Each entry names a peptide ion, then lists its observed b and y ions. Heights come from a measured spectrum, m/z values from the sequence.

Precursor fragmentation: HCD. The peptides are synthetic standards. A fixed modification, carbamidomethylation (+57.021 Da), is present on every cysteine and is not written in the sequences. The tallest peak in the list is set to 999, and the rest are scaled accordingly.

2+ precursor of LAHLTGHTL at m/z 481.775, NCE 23
    132.102;176 [y1]
    185.128;15 [b2]
    233.150;999 [y2]
    322.187;65 [b3]
    365.703;153 [b7(2+)]
    370.208;7 [y3]
    389.714;271 [y7(2+)]
    416.227;725 [b8(2+)]
    425.233;132 [y8(2+)]
    427.230;10 [y4]
    435.271;28 [b4]
    528.278;46 [y5]
    536.319;13 [b5]
    593.341;7 [b6]
    641.362;59 [y6]
    778.421;23 [y7]
    831.447;72 [b8]
    849.458;28 [y8]

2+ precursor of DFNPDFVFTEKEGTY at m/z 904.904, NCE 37
    182.081;413 [y1]
    263.103;999 [b2]
    283.129;195 [y2]
    340.150;33 [y3]
    377.146;273 [b3]
    469.193;71 [y4]
    474.198;260 [b4]
    589.225;90 [b5]
    597.288;841 [y5]
    726.330;257 [y6]
    736.294;67 [b6]
    827.378;336 [y7]
    974.447;494 [y8]
    1073.515;158 [y9]
    1220.583;52 [y10]

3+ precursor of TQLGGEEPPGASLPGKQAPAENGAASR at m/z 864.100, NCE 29
    175.119;17 [y1]
    230.114;318 [b2]
    262.151;12 [y2]
    333.188;13 [y3]
    343.198;74 [b3]
    400.219;21 [b4]
    436.715;22 [y9(2+)]
    461.247;26 [y5]
    575.290;44 [y6]
    586.283;29 [b6]
    600.310;17 [y12(2+)]
    677.347;198 [y14(2+)]
    704.332;25 [y7]
    715.326;43 [b7]
    733.889;18 [y15(2+)]
    775.369;21 [y8]
    777.405;34 [y16(2+)]
    841.434;33 [y18(2+)]
    872.422;285 [y9]
    889.961;145 [y19(2+)]
    938.487;999 [y20(2+)]
    943.459;113 [y10]
    1003.008;75 [y21(2+)]
    1067.530;26 [y22(2+)]
    1071.518;78 [y11]
    1096.041;73 [y23(2+)]
    1124.551;208 [y24(2+)]
    1181.093;116 [y25(2+)]
    1237.606;19 [b13]
    1256.634;23 [y13]
    1353.687;199 [y14]
    1553.803;16 [y16]
    1778.914;18 [y19]

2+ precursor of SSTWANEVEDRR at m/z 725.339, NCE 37
    175.071;139 [b2]
    175.119;999 [y1]
    276.119;110 [b3]
    331.220;963 [y2]
    402.204;29 [y6(2+)]
    446.247;112 [y3]
    459.225;80 [y7(2+)]
    462.198;64 [b4]
    494.744;149 [y8(2+)]
    533.235;45 [b5]
    575.290;35 [y4]
    587.784;251 [y9(2+)]
    638.307;190 [y10(2+)]
    647.278;46 [b6]
    674.358;83 [y5]
    681.823;82 [y11(2+)]
    776.321;61 [b7]
    803.401;35 [y6]
    917.444;98 [y7]
    988.481;112 [y8]
    1004.432;24 [b9]
    1119.459;31 [b10]
    1174.560;25 [y9]
    1275.560;54 [b11]

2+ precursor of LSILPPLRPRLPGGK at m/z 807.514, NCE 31
    147.113;397 [y1]
    201.123;415 [b2]
    204.134;195 [y2]
    261.156;192 [y3]
    314.207;798 [b3]
    358.208;403 [y4]
    427.292;250 [b4]
    572.372;304 [b10(2+)]
    594.372;999 [y11(2+)]
    628.914;299 [b11(2+)]
    724.446;403 [y7]
    1187.737;558 [y11]